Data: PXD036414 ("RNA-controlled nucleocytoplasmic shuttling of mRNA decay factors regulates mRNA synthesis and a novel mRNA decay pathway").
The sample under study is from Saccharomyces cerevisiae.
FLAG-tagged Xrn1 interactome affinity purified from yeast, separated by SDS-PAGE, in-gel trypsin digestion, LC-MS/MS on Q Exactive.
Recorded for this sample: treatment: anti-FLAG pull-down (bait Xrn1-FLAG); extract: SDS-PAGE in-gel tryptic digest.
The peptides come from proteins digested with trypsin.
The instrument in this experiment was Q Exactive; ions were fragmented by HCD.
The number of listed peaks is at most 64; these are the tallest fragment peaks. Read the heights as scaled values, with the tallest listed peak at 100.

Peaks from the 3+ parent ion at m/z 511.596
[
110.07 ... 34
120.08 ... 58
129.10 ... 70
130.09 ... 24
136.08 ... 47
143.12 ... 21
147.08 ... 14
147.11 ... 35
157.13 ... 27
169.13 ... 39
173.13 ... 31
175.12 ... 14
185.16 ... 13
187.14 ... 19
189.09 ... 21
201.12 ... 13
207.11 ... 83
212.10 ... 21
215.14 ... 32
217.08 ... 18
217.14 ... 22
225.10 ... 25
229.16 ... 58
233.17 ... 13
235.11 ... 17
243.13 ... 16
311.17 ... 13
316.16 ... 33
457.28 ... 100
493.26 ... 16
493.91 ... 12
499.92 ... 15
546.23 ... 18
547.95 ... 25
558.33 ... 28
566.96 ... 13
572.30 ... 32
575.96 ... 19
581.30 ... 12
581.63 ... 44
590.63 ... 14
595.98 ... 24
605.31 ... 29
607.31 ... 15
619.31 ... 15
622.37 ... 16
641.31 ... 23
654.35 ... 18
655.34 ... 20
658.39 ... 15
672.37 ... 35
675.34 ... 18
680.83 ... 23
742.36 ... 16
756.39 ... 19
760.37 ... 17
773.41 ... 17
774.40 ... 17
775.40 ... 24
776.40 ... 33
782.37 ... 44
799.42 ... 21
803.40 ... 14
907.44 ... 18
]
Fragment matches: 147.11 -> y1+ +K; 457.28 -> y4+ +PNV; 558.33 -> y5+ +T; 672.37 -> y6+ +N; 773.41 -> y7+ +T; 235.11 -> b2+ +SF; 546.23 -> b5+ +SHS; 760.37 -> b7+ +IT; 129.10 -> y1-H2O+; 130.09 -> y1-NH3+; 229.16 -> y2-NH3+; 654.35 -> y6-H2O+; 655.34 -> y6-NH3+; 756.39 -> y7-NH3+; 641.31 -> b6-H2O+; 742.36 -> b7-H2O+; 207.11 -> a2+; 311.17 -> int PNV; 110.07 -> immonium H; 120.08 -> immonium F
Likeliest peptide: SFSHSITTNTPNVK
Conf.: 0.99
Formula: C66H105N19O23
Theoretical neutral mass: 1531.7631 Da
Intensity explained: 42%
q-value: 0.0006
Organism: Saccharomyces cerevisiae
Order not shown by the fragments: S1-F2, S3-S5, I6-T7, P11-V13